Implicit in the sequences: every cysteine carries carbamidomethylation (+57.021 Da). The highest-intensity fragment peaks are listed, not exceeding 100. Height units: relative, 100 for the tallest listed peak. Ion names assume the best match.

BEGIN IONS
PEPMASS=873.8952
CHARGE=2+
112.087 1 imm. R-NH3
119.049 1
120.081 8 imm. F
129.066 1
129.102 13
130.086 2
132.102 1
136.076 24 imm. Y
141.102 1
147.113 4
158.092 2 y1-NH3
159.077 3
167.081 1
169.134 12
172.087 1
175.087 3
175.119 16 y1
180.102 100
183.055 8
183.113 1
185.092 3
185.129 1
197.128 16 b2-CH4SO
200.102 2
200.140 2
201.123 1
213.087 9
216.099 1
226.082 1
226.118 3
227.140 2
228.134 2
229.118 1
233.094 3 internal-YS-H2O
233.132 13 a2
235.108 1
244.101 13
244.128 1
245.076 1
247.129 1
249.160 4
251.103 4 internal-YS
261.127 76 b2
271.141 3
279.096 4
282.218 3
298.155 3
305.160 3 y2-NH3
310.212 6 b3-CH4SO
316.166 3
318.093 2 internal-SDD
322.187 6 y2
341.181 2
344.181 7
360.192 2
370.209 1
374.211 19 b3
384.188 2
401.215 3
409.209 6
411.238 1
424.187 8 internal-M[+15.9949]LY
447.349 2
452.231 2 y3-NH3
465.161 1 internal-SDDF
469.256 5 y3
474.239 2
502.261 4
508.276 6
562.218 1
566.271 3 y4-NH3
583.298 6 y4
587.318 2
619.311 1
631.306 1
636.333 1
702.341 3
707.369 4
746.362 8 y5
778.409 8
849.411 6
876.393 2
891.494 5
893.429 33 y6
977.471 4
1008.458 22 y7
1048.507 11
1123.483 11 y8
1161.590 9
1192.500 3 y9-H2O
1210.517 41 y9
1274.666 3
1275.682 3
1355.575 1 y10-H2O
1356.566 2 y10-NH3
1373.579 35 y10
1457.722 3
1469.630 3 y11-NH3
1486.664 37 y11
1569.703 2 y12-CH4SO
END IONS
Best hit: IM[+15.9949]LYSDDFYNFFR [0.99]
Modifications: oxidation on M2
Chemical formula: C83H111N17O23S
Monoisotopic mass: 1745.7759 Da
Matched intensity: 56%
Bond coverage: 11 of 12
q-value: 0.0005
Protein: Protein Mo25 (LOC118273722, A0A2H1W183)
Residues: 156-168
Order not shown by the fragments: I1-M2

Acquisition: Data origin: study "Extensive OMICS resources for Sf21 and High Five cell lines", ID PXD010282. Species in the dataset: Spodoptera frugiperda and Trichoplusia ni. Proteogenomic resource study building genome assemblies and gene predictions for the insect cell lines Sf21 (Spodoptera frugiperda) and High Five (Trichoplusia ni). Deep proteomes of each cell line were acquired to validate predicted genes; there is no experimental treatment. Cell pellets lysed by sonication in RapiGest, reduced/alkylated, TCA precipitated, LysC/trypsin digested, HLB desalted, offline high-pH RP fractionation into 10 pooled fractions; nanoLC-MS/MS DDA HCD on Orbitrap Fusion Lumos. The sample: strain: Sf21; material: cells; extract: tryptic peptides, high pH reversed-phase prefractionated; method: MaxQuant Andromeda peak list, HCD FTMS. Protein cleavage by trypsin. Charge deconvolution was applied to those fragments whose charge was readable.